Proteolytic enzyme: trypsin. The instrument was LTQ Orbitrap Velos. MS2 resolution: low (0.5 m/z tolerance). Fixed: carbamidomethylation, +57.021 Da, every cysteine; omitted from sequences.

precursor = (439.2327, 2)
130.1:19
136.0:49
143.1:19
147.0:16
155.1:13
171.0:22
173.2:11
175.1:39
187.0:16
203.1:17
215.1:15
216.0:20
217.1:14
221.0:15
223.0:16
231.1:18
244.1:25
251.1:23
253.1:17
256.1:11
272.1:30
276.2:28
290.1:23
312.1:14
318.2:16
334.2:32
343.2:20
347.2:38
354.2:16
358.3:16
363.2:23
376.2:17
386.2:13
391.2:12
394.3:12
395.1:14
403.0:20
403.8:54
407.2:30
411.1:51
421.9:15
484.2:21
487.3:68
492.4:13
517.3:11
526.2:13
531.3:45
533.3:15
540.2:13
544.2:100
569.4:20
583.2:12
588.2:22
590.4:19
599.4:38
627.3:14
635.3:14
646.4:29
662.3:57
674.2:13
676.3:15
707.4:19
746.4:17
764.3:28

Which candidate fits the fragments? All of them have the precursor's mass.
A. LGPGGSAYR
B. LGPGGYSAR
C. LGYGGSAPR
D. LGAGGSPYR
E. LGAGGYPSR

It is C, LGYGGSAPR.

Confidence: almost certain, 99%
Peak assignments:
- 136.0: imm. Y
- 143.1: a2
- 171.0: b2
- 175.1: y1
- 244.1: y5^2
- 272.1: y2
- 334.2: b3
- 343.2: y3
- 354.2: y7^2
- 391.2: b4
- 487.3: y5
- 526.2: y6-H2O
- 544.2: y6
- 588.2: b7-H2O
- 707.4: y7
- 764.3: y8